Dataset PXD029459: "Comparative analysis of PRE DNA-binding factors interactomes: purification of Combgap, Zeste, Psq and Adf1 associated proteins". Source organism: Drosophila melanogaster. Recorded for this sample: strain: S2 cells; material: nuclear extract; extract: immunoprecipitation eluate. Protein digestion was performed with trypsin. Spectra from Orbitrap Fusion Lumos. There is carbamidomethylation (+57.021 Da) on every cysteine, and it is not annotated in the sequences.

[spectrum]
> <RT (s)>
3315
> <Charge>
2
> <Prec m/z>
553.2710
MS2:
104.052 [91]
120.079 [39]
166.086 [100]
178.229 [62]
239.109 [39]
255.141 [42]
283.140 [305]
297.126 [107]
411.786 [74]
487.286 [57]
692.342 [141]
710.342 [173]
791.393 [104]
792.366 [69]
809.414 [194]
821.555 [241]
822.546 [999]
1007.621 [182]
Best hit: QHETTLVMF
How sure: fairly high, 85%
Monoisotopic mass: 1104.5274 Da; Mass error: +0.1 ppm; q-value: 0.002; Measured neutral mass: 1104.527 Da; Specificity: one end was not made by the enzyme
Assigned peaks: 809.414 b7, 710.342 b6, 692.342 b6-H2O, 297.126 y2, 791.393 b7-H2O, 166.086 y1, 104.052 imm M, 120.079 imm F